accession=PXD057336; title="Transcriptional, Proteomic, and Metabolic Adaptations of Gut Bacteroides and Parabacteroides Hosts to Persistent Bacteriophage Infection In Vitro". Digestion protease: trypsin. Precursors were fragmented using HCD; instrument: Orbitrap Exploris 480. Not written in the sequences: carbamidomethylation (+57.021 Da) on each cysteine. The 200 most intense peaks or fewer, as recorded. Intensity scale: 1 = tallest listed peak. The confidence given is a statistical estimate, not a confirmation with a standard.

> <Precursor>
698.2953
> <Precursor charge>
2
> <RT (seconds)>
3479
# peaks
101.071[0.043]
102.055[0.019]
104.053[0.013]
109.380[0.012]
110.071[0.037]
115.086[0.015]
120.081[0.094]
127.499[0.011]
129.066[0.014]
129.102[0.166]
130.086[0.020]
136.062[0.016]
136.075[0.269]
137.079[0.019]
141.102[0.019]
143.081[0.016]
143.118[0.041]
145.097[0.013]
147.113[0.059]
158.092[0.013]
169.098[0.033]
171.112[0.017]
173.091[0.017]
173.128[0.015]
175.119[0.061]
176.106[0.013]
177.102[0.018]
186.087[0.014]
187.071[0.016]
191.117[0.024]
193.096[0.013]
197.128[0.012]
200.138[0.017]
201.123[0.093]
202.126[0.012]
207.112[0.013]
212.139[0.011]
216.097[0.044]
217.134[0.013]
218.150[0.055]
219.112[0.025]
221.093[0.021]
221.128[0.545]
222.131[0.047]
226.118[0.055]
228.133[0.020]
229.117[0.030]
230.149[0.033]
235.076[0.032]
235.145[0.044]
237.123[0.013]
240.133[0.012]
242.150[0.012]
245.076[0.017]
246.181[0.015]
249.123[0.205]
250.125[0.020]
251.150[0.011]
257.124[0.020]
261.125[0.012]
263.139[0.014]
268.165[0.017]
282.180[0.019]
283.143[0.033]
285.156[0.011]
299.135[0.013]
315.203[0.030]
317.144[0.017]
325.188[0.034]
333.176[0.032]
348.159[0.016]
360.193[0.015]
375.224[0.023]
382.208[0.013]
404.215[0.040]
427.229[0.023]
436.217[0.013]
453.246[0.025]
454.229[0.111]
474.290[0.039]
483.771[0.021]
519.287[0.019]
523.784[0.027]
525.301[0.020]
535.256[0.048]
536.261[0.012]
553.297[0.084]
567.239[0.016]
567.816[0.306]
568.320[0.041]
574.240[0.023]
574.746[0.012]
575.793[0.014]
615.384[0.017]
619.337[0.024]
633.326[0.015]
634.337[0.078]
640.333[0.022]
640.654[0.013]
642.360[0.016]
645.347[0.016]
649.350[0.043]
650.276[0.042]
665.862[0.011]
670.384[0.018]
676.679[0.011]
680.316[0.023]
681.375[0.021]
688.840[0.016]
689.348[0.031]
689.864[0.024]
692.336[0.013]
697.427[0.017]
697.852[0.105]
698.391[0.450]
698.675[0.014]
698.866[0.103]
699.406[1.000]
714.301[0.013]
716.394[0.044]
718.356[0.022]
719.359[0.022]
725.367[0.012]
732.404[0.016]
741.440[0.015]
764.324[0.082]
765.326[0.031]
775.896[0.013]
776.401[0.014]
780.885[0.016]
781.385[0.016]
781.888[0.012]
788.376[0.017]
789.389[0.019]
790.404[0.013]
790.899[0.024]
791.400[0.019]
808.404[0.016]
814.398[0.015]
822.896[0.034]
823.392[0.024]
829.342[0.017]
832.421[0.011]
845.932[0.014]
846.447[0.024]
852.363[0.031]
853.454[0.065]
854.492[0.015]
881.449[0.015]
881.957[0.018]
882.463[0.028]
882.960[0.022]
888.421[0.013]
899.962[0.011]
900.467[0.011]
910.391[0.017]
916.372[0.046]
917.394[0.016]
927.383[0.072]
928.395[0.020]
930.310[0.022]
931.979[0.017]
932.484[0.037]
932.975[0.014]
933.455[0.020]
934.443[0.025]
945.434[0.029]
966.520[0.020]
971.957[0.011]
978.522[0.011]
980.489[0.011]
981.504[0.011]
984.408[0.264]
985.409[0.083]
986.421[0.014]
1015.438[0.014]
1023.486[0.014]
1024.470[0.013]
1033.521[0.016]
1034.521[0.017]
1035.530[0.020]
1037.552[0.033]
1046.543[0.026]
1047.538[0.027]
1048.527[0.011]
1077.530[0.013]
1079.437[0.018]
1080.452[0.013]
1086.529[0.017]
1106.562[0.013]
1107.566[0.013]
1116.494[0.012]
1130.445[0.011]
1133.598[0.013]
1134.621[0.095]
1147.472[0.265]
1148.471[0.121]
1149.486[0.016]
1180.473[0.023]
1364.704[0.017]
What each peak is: a2 = 221.128 | immonium Y = 136.075 | y10 = 1147.472 | y9 = 984.408 | b2 = 249.123 | y1-H2O = 129.102 | y10 13C = 1148.471 | immonium F = 120.081 | y2-NH3 = 201.123 | y9 13C = 985.409 | y7 = 764.324 | y8 = 927.383 | y1 = 147.113 | y2 = 218.150 | y5 = 535.256 | a2 13C = 222.131 | y6 = 650.276 | y4 = 404.215 | y3 = 333.176 | y7 13C = 765.326 | y10++ = 574.240 | internal YG = 221.093 | y1-NH3 = 130.086 | b2 13C = 250.125 | immonium Y 13C = 137.079 | y2-H2O = 200.138 | internal AD = 187.071 | y9 13C2 = 986.421 | internal YG-CO = 193.096 | immonium M = 104.053 | y5 13C = 536.261 | y2-NH3 13C = 202.126 | y10++ 13C = 574.746 | y10-NH3 = 1130.445
ID: TFYGYNDMADAK [99%]
Mods: none
Chemical formula: C62H86N14O21S
Share of listed intensity explained: 34%
Cleavages seen: 10 of 11
Precursor neutral mass: 1394.576 Da
Probably co-isolated: VYPALHAEVLER, charge 2, m/z 698.88; its peaks: y1 = 175.119 | b2 = 263.139 | b3 = 360.193 | b6 = 681.375 | y6 = 716.394 | y7 = 853.454 | b8 = 881.449 | y10 = 1134.621